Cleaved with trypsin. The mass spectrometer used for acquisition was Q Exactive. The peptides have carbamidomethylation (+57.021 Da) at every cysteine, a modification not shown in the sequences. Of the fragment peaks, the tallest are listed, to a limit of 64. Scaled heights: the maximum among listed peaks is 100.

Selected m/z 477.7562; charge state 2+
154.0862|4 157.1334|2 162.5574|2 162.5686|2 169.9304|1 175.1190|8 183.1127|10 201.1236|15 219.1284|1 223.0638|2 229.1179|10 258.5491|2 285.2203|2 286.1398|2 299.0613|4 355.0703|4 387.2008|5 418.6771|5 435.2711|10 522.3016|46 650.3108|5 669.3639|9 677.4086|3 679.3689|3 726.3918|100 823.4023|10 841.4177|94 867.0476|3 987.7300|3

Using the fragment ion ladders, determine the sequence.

The neutral mass of the precursor (m/z 477.7562, 2+) is 953.498 Da.

y series, read from the C-terminus, starting from water plus a proton (19.018):
y1 175.1190: +156.1012 = R
y3 435.2711: +260.1521 = possibly F + L/I (order not shown)
y4 522.3016: +87.0305 = S
y5 669.3639: +147.0623 = F
y6 726.3918: +57.0279 = G
y7 841.4177: +115.0259 = D
The last y ion falls 113.09 short of MH+, which corresponds to L/I

b ladder, read from the N-terminal end, beginning with a proton (1.007):
b2 229.1179: +228.1106 = possibly D + L/I, or E + V, or M + P (order not shown)
b3 286.1398: +57.0219 = G

These steps get as far as LDGFS[260.1521]R, leaving the gaps open. Each L may be isoleucine.

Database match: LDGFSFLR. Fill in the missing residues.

- FL: calculated 260.152, observed 260.1521
The peptide's calculated mass is 953.497 Da.

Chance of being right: 99%
Explained peaks:
726.3918 y6
841.4177 y7
522.3016 y4
201.1236 a2
823.4023 y7-H2O
229.1179 b2
435.2711 y3
669.3639 y5
175.1190 y1
286.1398 b3